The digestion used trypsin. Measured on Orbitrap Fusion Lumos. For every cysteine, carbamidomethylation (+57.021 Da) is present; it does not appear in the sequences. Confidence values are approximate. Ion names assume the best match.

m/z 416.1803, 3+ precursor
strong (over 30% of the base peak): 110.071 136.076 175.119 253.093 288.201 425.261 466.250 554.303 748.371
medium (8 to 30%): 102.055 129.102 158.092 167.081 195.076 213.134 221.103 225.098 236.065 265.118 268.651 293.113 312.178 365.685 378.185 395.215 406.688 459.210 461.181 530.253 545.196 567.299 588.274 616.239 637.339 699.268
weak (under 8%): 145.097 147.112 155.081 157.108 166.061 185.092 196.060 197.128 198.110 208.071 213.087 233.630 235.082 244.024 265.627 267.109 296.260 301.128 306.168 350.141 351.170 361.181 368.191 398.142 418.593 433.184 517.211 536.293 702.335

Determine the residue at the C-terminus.
R (arginine).

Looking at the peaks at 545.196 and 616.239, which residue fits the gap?
The two peaks differ by 71.043; this matches alanine (A), residue mass 71.037.

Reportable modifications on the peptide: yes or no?
Yes, this peptide has oxidation on M8.

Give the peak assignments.
b_2 253.093; y_1 175.119; immonium H 110.071; y_4-CH4SO 466.250; immonium Y 136.076; y_3-CH4SO 395.215; y_2 312.178; b_4 545.196; y_5-CH4SO 567.299; a_2 225.098; y_4 530.253; immonium E 102.055; y_3 459.210; b_5 616.239; y_1-NH3 158.092; b_6-H2O 699.268; b_3-H2O 398.142; y_4(2+) 265.627; b_6-H2O(2+) 350.141; y_4-CH4SO(2+) 233.630; y_1-H2O 157.108; y_6 702.335; b_2-H2O 235.082

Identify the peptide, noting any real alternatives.
DHYEATAM[+15.9949]HR
Probability correct: 99%

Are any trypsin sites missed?
None.

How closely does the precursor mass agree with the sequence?
By calculation the m/z is 416.1805, which means an error of -0.5 ppm.